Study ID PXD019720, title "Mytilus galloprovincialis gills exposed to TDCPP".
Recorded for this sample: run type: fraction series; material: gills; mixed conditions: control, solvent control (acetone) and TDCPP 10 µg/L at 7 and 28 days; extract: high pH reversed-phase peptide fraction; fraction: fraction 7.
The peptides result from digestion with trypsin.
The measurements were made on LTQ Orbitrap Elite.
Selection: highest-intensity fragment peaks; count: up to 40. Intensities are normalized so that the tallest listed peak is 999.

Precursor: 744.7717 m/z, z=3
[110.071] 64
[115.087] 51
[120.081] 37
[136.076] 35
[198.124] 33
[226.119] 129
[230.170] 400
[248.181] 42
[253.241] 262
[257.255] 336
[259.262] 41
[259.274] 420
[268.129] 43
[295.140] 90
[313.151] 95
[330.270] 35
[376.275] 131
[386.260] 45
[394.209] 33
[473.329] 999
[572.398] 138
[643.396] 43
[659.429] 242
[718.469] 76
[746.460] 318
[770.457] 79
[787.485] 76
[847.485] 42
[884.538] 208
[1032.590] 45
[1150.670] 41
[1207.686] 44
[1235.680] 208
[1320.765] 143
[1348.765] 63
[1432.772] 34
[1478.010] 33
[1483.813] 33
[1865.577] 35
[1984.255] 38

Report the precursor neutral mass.
2231.293 Da, the result of (m/z minus 1.00728) times 3.

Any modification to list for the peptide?
Yes, the peptide carries a TMT 6/10/11-plex tag on K5 and a TMT 6/10/11-plex tag on K17.

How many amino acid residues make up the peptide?
Its length is 17 residues.

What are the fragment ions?
376.275  y1 +K[TMT6plex]
473.329  y2 +P
572.398  y3 +V
659.429  y4 +S
787.485  y5 +Q
884.538  y6 +P
746.460  b5
1235.680  b10
1348.765  b11 +L
770.457  y5-NH3
718.469  a5
1207.686  a10
1320.765  a11
198.124  int PQ-CO
226.119  int PQ
295.140  int PQS-H2O
313.151  int PQS
643.396  int K[TMT6plex]PTS
120.081  imm F
230.170  cleaved tag

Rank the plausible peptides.
SSTIK[TMT6plex]PTSFGLPQSVPK[TMT6plex] (confident)

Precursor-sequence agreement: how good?
The theoretical m/z is 744.7716, which gives an error of +0.1 ppm.

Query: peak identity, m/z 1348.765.
m/z 1348.765 is assigned as b11, that is, the first 11 residues (SSTIKPTSFGL), charge 1+.

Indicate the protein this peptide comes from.
Sperm-associated antigen 1 (MGAL_10B075671, A0A8B6DFC3), residues 969 to 985.

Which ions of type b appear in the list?
b5, b10 and b11.